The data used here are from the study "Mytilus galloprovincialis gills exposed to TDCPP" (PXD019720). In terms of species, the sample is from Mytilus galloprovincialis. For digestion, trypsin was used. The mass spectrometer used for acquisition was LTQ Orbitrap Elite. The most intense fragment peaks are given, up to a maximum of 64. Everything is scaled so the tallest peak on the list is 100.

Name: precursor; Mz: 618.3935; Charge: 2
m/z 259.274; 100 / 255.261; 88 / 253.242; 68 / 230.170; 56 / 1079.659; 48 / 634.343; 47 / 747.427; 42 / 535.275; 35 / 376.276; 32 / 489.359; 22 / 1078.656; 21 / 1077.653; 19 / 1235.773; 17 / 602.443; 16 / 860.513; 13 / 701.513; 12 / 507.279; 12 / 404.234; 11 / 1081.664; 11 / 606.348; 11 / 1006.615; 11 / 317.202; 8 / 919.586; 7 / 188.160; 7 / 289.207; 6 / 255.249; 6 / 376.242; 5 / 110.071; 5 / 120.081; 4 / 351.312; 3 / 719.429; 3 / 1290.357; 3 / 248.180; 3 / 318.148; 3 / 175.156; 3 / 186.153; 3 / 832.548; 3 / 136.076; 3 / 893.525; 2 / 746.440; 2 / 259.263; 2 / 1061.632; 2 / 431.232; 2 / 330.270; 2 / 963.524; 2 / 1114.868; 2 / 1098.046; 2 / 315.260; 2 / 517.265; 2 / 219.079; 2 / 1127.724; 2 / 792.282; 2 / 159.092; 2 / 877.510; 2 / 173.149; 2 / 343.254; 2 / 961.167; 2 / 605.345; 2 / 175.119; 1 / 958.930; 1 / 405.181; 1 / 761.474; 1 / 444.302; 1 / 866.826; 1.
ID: [+229.1629]-SSMVIIK[+229.1629], firm, 99%
Modifications: a TMT 6/10/11-plex tag on the N-terminus and a TMT 6/10/11-plex tag on K7 | Molecular formula: C50[13C]8H104N10[15N]2O14S | Monoisotopic mass: 1234.7725 Da | Mass error: -0.0 ppm | Intensity explained: 45% | Backbone bonds with an ion: 6 of 6 | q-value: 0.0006 | Source protein: Uncharacterized protein (MGAL_10B061575, A0A8B6EA84)
Peaks accounted for: whole tag at 230.170, a1 at 289.207, b1 at 317.202, internal-SMV at 318.148, a2 at 376.242, y1 at 376.276, b2 at 404.234, internal-SMVI at 431.232, y2 at 489.359, a3 at 507.279, b3-H2O at 517.265, b3 at 535.275, y3 at 602.443, a4 at 606.348, b4 at 634.343, y4 at 701.513, a5 at 719.429, b5 at 747.427, y5 at 832.548, b6 at 860.513, y6 at 919.586, parent at 1235.773